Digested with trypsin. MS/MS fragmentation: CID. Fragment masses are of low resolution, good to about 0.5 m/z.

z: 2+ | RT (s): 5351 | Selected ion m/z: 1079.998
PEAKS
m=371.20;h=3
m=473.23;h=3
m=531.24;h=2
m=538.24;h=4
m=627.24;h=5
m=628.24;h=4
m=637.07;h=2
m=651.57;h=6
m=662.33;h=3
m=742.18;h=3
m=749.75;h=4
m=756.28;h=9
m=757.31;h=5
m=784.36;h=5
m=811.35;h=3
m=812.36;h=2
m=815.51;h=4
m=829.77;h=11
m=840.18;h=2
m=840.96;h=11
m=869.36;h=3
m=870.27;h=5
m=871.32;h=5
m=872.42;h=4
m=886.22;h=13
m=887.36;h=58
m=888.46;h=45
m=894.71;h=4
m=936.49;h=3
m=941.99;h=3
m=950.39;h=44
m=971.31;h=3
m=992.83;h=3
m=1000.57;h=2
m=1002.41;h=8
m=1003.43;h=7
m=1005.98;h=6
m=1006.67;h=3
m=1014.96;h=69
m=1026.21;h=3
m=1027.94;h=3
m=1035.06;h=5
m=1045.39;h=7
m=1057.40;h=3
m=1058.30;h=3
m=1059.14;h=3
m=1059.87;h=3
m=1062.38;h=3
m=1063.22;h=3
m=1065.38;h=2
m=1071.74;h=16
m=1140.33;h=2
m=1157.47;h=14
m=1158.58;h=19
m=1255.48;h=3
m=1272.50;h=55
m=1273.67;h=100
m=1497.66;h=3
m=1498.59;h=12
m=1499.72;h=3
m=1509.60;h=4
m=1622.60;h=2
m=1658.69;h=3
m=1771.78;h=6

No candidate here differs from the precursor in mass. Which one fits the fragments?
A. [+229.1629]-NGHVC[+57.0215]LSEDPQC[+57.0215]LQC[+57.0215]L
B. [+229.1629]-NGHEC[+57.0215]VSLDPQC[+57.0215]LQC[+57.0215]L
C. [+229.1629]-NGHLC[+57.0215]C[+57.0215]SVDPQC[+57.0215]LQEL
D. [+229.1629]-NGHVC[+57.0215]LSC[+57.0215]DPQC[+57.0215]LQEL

[+229.1629]-NGHLC[+57.0215]C[+57.0215]SVDPQC[+57.0215]LQEL, option C. The b and y ion matches total 3 for A, 2 for B, 16 for C and 12 for D.

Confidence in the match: almost certain, 99%
Interpreted peaks:
  887.36 y7
  1272.50 b9
  950.39 b14++
  1071.74 parent-NH3++
  1157.47 b8
  886.22 b13++
  829.77 b12++
  1002.41 y8
  870.27 y7-NH3
  538.24 b3
  1497.66 b11
  869.36 y7-H2O
  662.33 y5
  811.35 b5
  971.31 b6
  371.20 y3-H2O
  1255.48 b9-NH3